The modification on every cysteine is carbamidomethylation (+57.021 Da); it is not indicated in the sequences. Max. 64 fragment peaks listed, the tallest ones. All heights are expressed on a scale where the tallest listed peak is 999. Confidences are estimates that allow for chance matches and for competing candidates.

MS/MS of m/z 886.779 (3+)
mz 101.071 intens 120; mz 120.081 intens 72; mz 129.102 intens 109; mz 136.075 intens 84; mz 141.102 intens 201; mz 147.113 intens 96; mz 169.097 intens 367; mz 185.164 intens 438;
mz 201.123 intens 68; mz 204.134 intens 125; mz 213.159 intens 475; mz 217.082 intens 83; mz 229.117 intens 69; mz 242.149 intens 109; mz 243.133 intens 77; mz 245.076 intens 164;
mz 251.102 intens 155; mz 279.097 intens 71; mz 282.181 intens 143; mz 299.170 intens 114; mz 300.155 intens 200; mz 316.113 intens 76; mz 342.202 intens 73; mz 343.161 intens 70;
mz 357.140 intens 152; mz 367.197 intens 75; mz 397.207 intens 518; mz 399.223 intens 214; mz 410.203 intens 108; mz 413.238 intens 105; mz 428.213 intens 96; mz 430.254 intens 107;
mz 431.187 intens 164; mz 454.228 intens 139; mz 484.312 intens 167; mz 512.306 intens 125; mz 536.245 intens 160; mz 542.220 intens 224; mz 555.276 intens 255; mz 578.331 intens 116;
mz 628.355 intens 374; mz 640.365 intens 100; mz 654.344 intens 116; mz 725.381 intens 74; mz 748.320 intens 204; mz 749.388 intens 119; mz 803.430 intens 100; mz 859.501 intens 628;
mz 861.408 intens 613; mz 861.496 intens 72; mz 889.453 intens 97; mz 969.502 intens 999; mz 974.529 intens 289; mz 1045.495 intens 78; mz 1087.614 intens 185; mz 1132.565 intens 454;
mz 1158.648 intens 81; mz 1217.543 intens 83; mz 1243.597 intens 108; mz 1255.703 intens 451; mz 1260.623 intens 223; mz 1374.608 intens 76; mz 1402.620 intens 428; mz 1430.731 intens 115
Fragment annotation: y1 +K (147.11), y6 (578.33), y9 +PAI (859.50), y9²⁺ (430.25), y10 +D (974.53), y11 +L (1087.61), y12 +A (1158.65), y13 +P (1255.70), y13²⁺ (628.36), b2 +DY (279.10), b4 +TR (536.25), b6 +PD (748.32), b7 +L (861.41), b9 +PS (1045.50), b11 +GD (1217.54), b13 +GQ (1402.62), y1-H2O (129.10), y2-NH3 (201.12), a2 (251.10), PAL internal (282.18), ALD internal (300.16), PSGD internal (357.14), PALD internal (397.21), PSGDGQ internal (542.22), imm(Q) (101.07), imm(F) (120.08), imm(Y) (136.08)
Putative IDs:
- DYTRPDLPSGDGQPALDPAIAAAFAK as its M+1 isotope (90%)
PTMs: none
Calculated mass: 2656.3133 Da
Intensity explained: 47%
Protein's organism: Homo sapiens
Stretches of unproven order: D1-Y2, T3-R4, P5-D6, P8-S9, G10-D11, G12-Q13, P18-I20, A21-A25

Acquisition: The sample comes from Homo sapiens. Proteins were digested with trypsin. Fragmentation | HCD.